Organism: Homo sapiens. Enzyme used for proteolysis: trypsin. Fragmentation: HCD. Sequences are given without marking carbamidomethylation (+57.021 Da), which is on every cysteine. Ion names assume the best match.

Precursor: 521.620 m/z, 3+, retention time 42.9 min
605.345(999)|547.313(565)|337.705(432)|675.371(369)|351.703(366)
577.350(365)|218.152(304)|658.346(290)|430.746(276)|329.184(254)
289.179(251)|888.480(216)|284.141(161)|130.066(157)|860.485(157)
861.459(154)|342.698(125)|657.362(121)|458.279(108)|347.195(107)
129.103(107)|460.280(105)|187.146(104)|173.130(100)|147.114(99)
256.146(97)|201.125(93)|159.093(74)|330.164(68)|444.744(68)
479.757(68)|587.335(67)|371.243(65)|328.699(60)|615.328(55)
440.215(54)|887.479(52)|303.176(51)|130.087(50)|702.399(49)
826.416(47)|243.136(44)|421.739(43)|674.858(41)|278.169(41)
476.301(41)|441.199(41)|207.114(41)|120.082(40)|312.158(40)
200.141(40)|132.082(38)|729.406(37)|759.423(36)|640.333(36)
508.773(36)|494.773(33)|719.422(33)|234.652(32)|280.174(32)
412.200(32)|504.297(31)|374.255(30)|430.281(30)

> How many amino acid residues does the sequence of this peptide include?
Residue count: 13.

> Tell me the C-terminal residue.
Lysine, written K.

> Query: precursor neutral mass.
The value is 1561.838 Da, the product of (m/z − 1.00728) and 3.

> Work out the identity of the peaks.
120.08 -> immonium F, 129.10 -> y1-H2O, 130.09 -> y1-NH3, 147.11 -> y1, 159.09 -> immonium W, 187.15 -> a2, 200.14 -> y2-H2O, 201.13 -> y2-NH3, 218.15 -> y2, 243.14 -> int(LE), 256.15 -> int(PW-CO), 284.14 -> int(PW), 303.18 -> b5(2+), 329.18 -> y3-H2O, 342.70 -> b6-H2O(2+), 347.20 -> y3, 351.70 -> b6(2+), 371.24 -> b3, 412.20 -> int(PWQ), 430.28 -> a4, 444.74 -> b7(2+), 458.28 -> b4, 460.28 -> y4, 479.76 -> y8(2+), 504.30 -> int(LRSF), 508.77 -> b8(2+), 547.31 -> y5, 577.35 -> a5, 587.34 -> b5-H2O, 605.35 -> b5, 657.36 -> y6-H2O, 658.35 -> y6-NH3, 674.86 -> y11(2+), 675.37 -> y6, 702.40 -> b6, 860.49 -> a7, 861.46 -> y7, 888.48 -> b7

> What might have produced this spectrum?
- TLRSFPWQSLEAK [99%]

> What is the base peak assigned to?
For m/z 605.345, the assignment is b5: the first 5 residues (TLRSF), charge 1+.

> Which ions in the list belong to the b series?
b3, b4, b5, b6, b7 and b8.